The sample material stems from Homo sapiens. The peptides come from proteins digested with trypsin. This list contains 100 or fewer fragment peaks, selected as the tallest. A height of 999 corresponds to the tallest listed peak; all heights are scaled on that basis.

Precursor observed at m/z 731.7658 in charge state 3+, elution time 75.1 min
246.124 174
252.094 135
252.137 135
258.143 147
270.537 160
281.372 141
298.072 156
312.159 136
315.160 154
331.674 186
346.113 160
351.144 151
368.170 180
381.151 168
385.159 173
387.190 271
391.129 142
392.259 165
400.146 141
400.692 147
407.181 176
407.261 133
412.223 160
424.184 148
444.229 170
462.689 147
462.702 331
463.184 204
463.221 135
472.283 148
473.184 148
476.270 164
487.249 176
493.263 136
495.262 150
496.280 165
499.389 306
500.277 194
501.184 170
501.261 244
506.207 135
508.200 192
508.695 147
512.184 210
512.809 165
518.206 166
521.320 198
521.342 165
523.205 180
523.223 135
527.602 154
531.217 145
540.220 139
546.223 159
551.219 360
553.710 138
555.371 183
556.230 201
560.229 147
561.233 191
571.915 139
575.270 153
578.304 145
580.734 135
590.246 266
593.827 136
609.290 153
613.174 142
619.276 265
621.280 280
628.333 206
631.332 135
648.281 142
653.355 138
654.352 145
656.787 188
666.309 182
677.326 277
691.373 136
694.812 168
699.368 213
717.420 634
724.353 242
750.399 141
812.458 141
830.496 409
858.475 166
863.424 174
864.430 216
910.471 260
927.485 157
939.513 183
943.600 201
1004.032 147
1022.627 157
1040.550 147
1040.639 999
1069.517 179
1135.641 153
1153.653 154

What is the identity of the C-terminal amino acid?
Lysine, written K.

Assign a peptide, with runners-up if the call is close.
GDTLLQALDLLPLLIQTVEK
Certainty: near certain, 99%

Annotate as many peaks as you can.
476.270 y4, 717.420 y6, 830.496 y7, 943.600 y8, 1040.639 y9, 387.190 b4, 500.277 b5, 628.333 b6, 699.368 b7, 812.458 b8, 927.485 b9, 1040.550 b10, 1153.653 b11, 258.143 y2-18, 1022.627 y9-18, 910.471 b9-17, 1135.641 b11-18

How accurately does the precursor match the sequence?
Error +4.0 ppm vs. calculated m/z 731.7629.

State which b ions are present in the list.
b4, b5, b6, b7, b8, b9, b10 and b11.

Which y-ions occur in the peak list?
y4, y6, y7, y8 and y9.